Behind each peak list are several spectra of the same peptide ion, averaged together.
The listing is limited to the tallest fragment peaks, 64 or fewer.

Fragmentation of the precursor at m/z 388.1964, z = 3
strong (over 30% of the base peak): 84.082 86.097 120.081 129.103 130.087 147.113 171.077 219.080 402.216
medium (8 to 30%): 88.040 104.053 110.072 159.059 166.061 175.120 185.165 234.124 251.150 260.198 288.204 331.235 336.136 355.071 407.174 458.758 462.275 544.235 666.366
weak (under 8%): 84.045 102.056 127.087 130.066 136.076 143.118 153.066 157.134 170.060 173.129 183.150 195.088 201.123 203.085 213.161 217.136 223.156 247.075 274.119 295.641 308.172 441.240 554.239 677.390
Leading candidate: DMLHGFMAIK
How sure: 0.99
PTMs: none
Chemical formula: C52H83N13O13S2
Share of listed intensity explained: 73%
Bonds covered: 8 of 9
Stretches of unproven order: D1-M2
Annotated peaks:
| m/z | ion |
|---|---|
| 84.082 | imm. K-NH3 |
| 86.097 | imm. L/I |
| 88.040 | a1 |
| 104.053 | imm. M |
| 110.072 | imm. H |
| 120.081 | imm. F |
| 129.103 | y1-H2O |
| 130.087 | y1-NH3 |
| 147.113 | y1 |
| 195.088 | internal HG |
| 203.085 | internal MA |
| 219.080 | a2 |
| 223.156 | internal LH-CO |
| 247.075 | b2 |
| 251.150 | internal LH |
| 260.198 | y2 |
| 308.172 | internal LHG |
| 331.235 | y3 |
| 336.136 | internal GFM |
| 402.216 | y7^2+ |
| 407.174 | internal GFMA |
| 458.758 | y8^2+ |
| 462.275 | y4 |
| 554.239 | b5 |
| 666.366 | y6 |

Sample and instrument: In terms of species, the sample is from Escherichia coli. Fragmentation | HCD.